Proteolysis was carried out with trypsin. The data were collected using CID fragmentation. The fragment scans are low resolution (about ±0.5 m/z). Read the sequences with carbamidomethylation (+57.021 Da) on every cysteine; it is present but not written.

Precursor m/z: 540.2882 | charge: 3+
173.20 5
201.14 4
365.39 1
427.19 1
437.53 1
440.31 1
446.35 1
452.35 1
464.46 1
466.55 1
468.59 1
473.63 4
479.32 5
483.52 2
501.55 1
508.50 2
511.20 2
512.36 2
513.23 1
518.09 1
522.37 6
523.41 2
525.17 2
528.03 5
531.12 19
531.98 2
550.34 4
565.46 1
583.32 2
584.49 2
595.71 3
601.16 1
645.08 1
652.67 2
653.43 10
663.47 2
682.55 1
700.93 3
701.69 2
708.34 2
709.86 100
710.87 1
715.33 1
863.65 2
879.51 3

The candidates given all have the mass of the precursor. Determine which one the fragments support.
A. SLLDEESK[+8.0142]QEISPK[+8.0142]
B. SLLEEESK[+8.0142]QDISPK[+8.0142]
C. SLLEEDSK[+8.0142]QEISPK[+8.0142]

A fits best. Compare the matched b and y ions: 8 for A, 6 for B and 6 for C.

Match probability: 98%
Fragment matches:
ion	m/z
y(12)++	709.86
y(9)++	531.12
y(11)++	653.43
y(9)-H2O++	522.37
a(2)	173.20
y(12)+++	473.63
b(2)	201.14
y(10)++	595.71
y(12)-H2O++	700.93